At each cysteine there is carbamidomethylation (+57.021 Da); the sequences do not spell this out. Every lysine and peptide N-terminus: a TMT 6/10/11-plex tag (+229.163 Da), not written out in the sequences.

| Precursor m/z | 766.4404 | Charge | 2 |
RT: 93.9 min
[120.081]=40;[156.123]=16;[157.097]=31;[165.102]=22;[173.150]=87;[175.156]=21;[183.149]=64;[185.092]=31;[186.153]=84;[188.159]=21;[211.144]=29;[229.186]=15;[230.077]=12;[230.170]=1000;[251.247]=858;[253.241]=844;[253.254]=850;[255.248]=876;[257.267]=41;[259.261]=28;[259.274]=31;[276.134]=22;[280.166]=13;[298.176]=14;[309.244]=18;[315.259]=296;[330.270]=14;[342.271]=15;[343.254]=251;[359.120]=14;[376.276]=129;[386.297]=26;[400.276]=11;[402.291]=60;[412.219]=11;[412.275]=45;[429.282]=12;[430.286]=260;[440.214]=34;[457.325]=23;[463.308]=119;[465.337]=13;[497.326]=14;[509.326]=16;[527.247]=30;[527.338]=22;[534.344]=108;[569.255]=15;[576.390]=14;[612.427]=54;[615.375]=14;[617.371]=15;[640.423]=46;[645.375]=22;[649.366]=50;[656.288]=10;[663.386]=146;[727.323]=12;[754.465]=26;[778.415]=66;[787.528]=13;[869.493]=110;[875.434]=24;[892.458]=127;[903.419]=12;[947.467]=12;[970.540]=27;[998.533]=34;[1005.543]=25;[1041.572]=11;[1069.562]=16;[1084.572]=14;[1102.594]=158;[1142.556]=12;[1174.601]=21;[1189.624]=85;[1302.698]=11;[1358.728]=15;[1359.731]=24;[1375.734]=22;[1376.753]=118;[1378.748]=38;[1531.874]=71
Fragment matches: 376.276 (y1) | 463.308 (y2) | 534.344 (y3) | 663.386 (y4) | 778.415 (y5) | 892.458 (y6) | 1005.543 (y7) | 1102.594 (y8) | 1189.624 (y9) | 343.254 (b1) | 430.286 (b2) | 527.338 (b3) | 640.423 (b4) | 754.465 (b5) | 869.493 (b6) | 998.533 (b7) | 1069.562 (b8) | 645.375 (y4-H2O) | 875.434 (y6-NH3) | 412.275 (b2-H2O) | 509.326 (b3-H2O) | 315.259 (a1) | 402.291 (a2) | 612.427 (a4) | 970.540 (a7) | 1041.572 (a8) | 1531.874 (p) | 280.166 (internal SPI-H2O) | 298.176 (internal SPI) | 359.120 (internal NDE) | 412.219 (internal SPIN) | 440.214 (internal PIND) | 569.255 (internal PINDE) | 230.170 (whole tag)
Best candidate: LSPINDEASK (99%)
Modifications: only the fixed ones | Chemical formula: C61[13C]8H116N14[15N]2O22 | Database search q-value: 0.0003 | Protein: Vitellogenin (MGAL_10B083961, A0A8B6F3S5) | Position in protein: 1406-1415 | Species: Mytilus galloprovincialis | Measured neutral mass: 1530.866 Da

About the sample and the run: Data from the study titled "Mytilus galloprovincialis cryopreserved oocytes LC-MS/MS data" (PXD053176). The biological material was derived from Mytilus galloprovincialis. Sample details: material: oocytes; multiplexed conditions: seawater control, DMSO 1.5 M, ethylene glycol 1.5 M, each cryoprotectant with flash freezing or monitored slow freezing; fraction: 3. Digestion enzyme: trypsin. Spectra from LTQ Orbitrap Elite.